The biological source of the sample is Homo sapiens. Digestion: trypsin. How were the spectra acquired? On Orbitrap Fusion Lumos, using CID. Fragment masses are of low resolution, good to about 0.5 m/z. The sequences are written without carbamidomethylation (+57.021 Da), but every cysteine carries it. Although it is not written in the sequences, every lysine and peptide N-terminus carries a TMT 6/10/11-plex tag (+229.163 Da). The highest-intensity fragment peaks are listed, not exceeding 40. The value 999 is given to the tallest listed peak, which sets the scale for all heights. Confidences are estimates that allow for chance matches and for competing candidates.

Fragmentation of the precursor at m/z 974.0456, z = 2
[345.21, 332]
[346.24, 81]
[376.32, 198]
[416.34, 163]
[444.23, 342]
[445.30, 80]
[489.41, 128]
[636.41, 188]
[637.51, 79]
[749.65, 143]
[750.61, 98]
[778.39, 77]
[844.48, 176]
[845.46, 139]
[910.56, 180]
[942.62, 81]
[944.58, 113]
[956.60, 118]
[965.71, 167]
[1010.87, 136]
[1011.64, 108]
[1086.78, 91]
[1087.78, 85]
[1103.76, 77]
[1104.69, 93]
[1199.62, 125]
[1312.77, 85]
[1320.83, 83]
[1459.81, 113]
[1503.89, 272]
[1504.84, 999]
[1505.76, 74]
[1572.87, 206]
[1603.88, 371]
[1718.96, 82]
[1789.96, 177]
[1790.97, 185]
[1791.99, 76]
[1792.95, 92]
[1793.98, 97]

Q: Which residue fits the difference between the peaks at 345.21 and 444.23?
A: Gap 99.02: valine (V), residue mass 99.07.

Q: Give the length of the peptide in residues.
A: 13 residues in total.

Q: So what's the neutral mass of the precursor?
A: 1946.077 Da, the result of (m/z minus 1.00728) times 2.

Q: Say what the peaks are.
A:
* 345.21 = b1
* 376.32 = y1
* 416.34 = a2
* 444.23 = b2
* 445.30 = b2 iso1
* 489.41 = y2
* 636.41 = y3
* 637.51 = y3 iso1
* 749.65 = y4
* 844.48 = b6
* 944.58 = a7
* 1103.76 = y7
* 1503.89 = y11

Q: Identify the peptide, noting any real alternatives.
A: DVPSSEQPELFLK
Conf.: almost certain
Alternatives: none

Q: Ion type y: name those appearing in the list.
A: y1, y2, y3, y4, y7 and y11.

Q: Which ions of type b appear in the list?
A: b1, b2 and b6.